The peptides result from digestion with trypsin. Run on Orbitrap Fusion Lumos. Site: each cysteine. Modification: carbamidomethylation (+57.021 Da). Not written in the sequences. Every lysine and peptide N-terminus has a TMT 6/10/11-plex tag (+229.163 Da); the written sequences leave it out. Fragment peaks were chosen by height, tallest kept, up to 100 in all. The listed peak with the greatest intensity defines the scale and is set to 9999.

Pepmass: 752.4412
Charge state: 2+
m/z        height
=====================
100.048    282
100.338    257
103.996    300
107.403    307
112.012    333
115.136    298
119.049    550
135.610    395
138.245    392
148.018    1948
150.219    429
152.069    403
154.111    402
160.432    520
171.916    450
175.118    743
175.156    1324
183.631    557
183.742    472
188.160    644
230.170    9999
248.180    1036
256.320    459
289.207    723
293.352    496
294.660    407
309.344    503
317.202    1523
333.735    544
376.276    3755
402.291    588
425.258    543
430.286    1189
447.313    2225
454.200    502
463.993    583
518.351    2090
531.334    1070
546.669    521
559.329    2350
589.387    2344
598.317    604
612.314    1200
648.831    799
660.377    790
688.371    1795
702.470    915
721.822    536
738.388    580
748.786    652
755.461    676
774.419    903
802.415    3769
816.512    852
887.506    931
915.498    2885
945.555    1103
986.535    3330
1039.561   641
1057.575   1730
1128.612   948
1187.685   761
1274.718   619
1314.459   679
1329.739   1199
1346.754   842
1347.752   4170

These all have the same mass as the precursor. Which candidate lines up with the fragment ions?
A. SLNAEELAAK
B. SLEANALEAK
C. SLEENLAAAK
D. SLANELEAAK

Option C.

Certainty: 99%
Marked peaks: 230.170 tag ion, 802.415 b(5), 376.276 y(1), 986.535 b(7), 915.498 b(6), 559.329 b(3), 589.387 y(4), 447.313 y(2), 518.351 y(3), 688.371 b(4), 1057.575 b(8), 317.202 b(1), 430.286 b(2), 945.555 y(7), 531.334 a(3), 1128.612 b(9), 887.506 a(6), 702.470 y(5), 774.419 a(5), 816.512 y(6), 660.377 a(4), 1187.685 y(9), 289.207 a(1), 1039.561 b(8)-18, 402.291 a(2)